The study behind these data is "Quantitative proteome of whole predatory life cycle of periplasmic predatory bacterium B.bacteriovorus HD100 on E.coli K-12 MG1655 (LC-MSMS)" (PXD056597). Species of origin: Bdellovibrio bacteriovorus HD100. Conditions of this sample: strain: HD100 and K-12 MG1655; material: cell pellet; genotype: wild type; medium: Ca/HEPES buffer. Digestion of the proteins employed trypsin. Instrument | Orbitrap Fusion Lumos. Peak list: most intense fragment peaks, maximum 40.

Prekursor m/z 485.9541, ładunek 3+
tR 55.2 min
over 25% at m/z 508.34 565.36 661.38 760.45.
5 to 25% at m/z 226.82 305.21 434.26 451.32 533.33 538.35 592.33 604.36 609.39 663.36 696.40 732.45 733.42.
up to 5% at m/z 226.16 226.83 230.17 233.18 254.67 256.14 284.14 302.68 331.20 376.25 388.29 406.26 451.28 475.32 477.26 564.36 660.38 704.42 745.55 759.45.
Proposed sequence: (+304.21)-EVAGVMGGK(+304.21) [firm]
Theoretical neutral mass: 1454.8412 Da
Share of listed intensity explained: 74%
Source protein: Alanine--tRNA ligase (alaS, P61698)
Protein positions: 868-876
Protein's organism: Bdellovibrio bacteriovorus
Residues whose order the peaks leave open: none
Interpreted peaks: 451.32 y1, 226.16 y1(2+), 508.34 y2, 254.67 y2(2+), 565.36 y3, 696.40 y4, 434.26 b1, 533.33 b2, 604.36 b3, 661.38 b4, 760.45 b5, 406.26 a1, 305.21 intact tag